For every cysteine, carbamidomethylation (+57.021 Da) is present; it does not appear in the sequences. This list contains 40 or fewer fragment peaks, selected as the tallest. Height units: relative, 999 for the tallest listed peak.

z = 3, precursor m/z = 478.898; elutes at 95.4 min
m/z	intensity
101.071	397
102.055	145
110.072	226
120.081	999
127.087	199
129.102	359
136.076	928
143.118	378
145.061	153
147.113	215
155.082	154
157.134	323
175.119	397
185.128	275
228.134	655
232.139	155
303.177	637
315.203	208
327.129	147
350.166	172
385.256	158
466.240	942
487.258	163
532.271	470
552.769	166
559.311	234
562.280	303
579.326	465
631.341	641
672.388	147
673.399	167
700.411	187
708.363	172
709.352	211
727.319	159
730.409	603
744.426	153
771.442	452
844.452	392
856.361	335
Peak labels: 175.12 is y1 +R, 232.14 is y2 +G, 727.32 is y6, 466.24 is b5, 708.36 is b7 +EL, 143.12 is a2, 102.06 is imm E, 110.07 is imm H, 136.08 is imm Y
Call: LGSHAELM[Oxidation]NAYGR - 0.60

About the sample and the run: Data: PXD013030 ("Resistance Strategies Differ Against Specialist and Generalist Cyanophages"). Sample details: organism: Synechococcus; treatment: cyanophage infection. Digestion: trypsin. MS instrument: Q Exactive | fragmentation: HCD.